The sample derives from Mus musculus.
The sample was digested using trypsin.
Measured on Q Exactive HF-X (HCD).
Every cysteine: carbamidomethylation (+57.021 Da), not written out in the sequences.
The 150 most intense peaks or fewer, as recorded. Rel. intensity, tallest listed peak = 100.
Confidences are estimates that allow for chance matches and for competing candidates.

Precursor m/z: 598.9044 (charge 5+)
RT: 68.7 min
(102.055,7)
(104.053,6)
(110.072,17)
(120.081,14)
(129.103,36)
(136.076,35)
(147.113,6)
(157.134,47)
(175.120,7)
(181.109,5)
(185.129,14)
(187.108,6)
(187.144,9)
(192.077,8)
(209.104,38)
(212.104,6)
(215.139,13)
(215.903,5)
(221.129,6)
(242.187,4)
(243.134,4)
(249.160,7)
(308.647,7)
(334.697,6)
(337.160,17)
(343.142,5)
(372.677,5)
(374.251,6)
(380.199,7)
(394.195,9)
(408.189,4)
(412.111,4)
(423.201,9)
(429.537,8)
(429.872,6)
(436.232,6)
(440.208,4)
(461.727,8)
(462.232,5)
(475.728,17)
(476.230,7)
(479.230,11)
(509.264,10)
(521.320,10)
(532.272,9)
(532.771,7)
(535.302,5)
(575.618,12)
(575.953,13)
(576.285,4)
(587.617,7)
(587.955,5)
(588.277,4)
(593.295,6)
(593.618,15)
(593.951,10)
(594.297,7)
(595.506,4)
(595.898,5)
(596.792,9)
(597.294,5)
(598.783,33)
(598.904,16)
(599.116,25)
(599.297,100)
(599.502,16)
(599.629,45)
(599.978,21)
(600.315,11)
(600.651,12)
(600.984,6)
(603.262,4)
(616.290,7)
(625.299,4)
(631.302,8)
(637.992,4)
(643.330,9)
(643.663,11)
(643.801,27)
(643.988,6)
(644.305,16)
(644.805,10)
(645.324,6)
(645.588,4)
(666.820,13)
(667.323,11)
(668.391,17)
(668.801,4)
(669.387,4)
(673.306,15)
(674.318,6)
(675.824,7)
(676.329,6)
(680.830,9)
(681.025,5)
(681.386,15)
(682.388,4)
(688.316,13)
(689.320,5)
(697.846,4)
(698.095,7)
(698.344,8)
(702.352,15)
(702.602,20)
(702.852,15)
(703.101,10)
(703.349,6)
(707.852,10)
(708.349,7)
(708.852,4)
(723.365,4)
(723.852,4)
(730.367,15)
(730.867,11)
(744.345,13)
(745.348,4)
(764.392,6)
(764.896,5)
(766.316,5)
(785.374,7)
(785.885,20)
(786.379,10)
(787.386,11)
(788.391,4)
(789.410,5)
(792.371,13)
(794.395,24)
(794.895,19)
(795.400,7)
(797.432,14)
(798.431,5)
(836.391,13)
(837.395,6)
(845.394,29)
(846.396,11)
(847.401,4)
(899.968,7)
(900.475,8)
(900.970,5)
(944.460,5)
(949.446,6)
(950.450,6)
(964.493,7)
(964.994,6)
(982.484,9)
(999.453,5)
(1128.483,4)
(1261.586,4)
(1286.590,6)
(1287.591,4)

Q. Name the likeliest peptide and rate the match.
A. ALNDHHVYLEGTLLKPNMVTAGHACTK
Chance of being right: 99%

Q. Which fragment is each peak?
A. 147.113 = y1; 408.189 = y3; 479.230 = y4; 616.290 = y5; 308.647 = y5²⁺; 673.306 = y6; 337.160 = y6²⁺; 744.345 = y7; 372.677 = y7²⁺; 845.394 = y8; 423.201 = y8²⁺; 944.460 = y9; 1286.590 = y12; 643.801 = y12²⁺; 429.537 = y12³⁺; 707.852 = y13²⁺; 764.392 = y14²⁺; 899.968 = y17²⁺; 964.493 = y18²⁺; 643.330 = y18³⁺; 681.025 = y19³⁺; 185.129 = b2; 688.316 = b6; 787.386 = b7; 394.195 = b7²⁺; 475.728 = b8²⁺; 532.272 = b9²⁺; 596.792 = b10²⁺; 625.299 = b11²⁺; 675.824 = b12²⁺; 129.103 = y1-H2O; 588.277 = b10-NH3²⁺; 666.820 = b12-H2O²⁺; 723.365 = b13-H2O²⁺; 723.852 = b13-NH3²⁺; 157.134 = a2; 595.506 = p-NH3⁵⁺; 598.904 = p⁵⁺; 187.144 = TL-CO internal; 212.104 = PN internal; 215.139 = TL internal; 242.187 = LK internal; 243.134 = LE internal; 343.142 = PNM internal; 102.055 = immonium E; 104.053 = immonium M; 110.072 = immonium H; 136.076 = immonium Y; 429.872 = y12³⁺+i; 476.230 = b8²⁺+i; 532.771 = b9²⁺+i; 597.294 = b10²⁺+i; 643.663 = y18³⁺+i; 644.305 = y12²⁺+i; 644.805 = y12²⁺+2i; 667.323 = b12-H2O²⁺+i; 676.329 = b12²⁺+i; 689.320 = b6+i; 708.349 = y13²⁺+i; 708.852 = y13²⁺+2i; 745.348 = y7+i; 764.896 = y14²⁺+i; 788.391 = b7+i; 846.396 = y8+i; 847.401 = y8+2i; 900.475 = y17²⁺+i; 900.970 = y17²⁺+2i; 964.994 = y18²⁺+i; 1287.591 = y12+i
Further peaks fit a co-eluting peptide: AHQVVEDGYEFFAKR (3+), giving 175.120 = y1; 209.104 = b2; 374.251 = y3; 436.232 = b4; 521.320 = y4; 535.302 = b5; 668.391 = y5; 797.432 = y6; 836.391 = b8; 999.453 = b9; 1261.586 = y10